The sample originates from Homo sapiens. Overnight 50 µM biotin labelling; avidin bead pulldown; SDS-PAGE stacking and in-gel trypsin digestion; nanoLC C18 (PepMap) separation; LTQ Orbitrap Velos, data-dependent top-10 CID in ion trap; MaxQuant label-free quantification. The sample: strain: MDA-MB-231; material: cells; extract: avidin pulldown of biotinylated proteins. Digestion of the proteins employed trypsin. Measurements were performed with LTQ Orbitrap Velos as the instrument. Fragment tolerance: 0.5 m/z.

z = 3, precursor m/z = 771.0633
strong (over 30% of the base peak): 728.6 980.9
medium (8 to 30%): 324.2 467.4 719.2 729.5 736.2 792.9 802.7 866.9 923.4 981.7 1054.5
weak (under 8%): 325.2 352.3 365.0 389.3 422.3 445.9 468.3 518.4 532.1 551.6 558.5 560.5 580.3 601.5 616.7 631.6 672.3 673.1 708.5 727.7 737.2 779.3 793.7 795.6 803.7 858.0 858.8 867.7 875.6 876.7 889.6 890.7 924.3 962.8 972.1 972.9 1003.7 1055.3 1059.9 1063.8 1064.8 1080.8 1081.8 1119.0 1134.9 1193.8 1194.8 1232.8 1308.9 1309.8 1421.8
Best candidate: [Carbamidomethyl]-FFDLQMQLLDKFPIEGGQK, probability 0.80
Neutral mass: 2310.168 Da
Explained peaks: 389.3 (y4), 518.4 (y5), 728.6 (y7), 365.0 (y7²⁺), 875.6 (y8), 1003.7 (y9), 673.1 (y12²⁺), 802.7 (y14²⁺), 866.9 (y15²⁺), 923.4 (y16²⁺), 980.9 (y17²⁺), 1054.5 (y18²⁺), 352.3 (b2), 467.4 (b3), 580.3 (b4), 708.5 (b5), 1080.8 (b8), 1193.8 (b9), 1308.9 (b10), 719.2 (b11²⁺), 792.9 (b12²⁺), 324.2 (a2), 468.3 (b3 13C), 729.5 (y7 13C), 1081.8 (b8 13C), 1194.8 (b9 13C), 1309.8 (b10 13C)